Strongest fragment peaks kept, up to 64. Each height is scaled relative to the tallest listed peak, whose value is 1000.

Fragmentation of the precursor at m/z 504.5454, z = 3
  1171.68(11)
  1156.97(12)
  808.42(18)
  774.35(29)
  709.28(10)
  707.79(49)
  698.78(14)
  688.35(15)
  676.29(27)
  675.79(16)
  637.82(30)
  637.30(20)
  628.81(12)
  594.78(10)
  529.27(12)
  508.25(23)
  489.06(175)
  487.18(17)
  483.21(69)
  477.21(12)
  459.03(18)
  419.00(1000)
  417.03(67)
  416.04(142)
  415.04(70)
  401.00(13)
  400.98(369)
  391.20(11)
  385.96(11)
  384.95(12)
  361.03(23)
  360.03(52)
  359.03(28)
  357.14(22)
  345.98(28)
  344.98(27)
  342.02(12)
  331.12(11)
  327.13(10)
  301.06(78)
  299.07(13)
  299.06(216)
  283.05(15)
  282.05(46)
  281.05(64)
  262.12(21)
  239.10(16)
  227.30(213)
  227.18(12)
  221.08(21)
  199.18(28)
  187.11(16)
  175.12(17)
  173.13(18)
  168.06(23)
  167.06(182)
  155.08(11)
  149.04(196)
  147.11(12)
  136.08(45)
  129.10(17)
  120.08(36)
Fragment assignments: Imm-F = 120.08, Imm-Y = 136.08, b2 = 155.08, y1 = 175.12, b4 = 327.13, p-CH4SO³⁺ = 483.21, y4 = 508.25, y5 = 637.30, y12-CH4SO²⁺ = 675.79, y12-H2O²⁺ = 698.78, y12²⁺ = 707.79, y6 = 774.35
Proposed peptide: PGGDTYM[+15.9949]HEGFER
Confidence in the match: 0.90
Could also be: n/a
Modified residues: oxidation on M7 | Chemical formula: C64H90N18O23S | Precursor mass error: -0.2 ppm | Share of listed intensity explained: 9% | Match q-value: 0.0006 | Protein: Anthrax toxin receptor 1 (ANTXR1, Q9H6X2) | Residues: 114-126 | Residues the ladder does not order: G3-D4, T5-M7, G10-E12

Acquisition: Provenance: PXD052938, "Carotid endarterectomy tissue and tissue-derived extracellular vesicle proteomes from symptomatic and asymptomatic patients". The sample derives from Homo sapiens. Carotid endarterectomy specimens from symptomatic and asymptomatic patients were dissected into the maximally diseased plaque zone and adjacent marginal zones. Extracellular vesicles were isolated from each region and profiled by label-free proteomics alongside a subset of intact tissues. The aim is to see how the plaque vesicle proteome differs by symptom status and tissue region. Enzyme: trypsin. Data were collected with HCD fragmentation on Orbitrap Exploris 480.